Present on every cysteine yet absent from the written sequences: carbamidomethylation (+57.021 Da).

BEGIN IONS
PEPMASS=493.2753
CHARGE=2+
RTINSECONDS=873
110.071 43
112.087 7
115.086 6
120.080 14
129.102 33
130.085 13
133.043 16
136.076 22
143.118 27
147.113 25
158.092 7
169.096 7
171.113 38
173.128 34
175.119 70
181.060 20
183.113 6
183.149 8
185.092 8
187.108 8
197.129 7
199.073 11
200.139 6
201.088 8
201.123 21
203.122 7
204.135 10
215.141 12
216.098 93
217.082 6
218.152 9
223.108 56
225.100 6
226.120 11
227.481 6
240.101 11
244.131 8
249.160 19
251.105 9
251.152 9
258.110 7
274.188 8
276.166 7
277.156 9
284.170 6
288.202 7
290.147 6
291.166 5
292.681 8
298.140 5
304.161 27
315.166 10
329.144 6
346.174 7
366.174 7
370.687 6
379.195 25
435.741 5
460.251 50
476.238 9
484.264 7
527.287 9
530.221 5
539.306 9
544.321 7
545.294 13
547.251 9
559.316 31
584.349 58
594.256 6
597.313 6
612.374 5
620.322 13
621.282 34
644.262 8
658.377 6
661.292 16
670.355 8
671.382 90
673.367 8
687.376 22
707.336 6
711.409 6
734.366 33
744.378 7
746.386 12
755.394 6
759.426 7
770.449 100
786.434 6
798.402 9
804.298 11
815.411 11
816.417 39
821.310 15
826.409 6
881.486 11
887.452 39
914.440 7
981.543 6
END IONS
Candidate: SQVSPQALR
Estimated confidence: 98%
Matched intensity: 29%
Backbone bonds with an ion: 5 of 8
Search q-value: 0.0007
Source protein: Integrin beta (ITGB4, E1B864)
Location: 99-107
Organism: Bos taurus
Order not fixed by the main ion series: S1-Q2, P5-A7
Fragment assignments: 112.087 imm(R-NH3); 158.092 y1-NH3; 175.119 y1; 199.073 b2-NH3; 216.098 b2; 284.170 y5-NH3(2+); 288.202 y2; 292.681 y5(2+); 298.140 b3-NH3; 315.166 b3; 484.264 p-H2O(2+); 584.349 y5; 671.382 y6; 770.449 y7; 881.486 y8-NH3

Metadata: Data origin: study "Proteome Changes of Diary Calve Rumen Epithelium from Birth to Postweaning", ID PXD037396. Biological source: Bos taurus. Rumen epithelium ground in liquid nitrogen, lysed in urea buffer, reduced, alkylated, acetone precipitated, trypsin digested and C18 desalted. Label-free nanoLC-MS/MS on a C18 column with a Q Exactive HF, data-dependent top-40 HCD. Conditions of this sample: strain: Holstein; material: rumen epithelium. Cleavage enzyme: trypsin. Fragmentation: HCD; instrument: Q Exactive HF.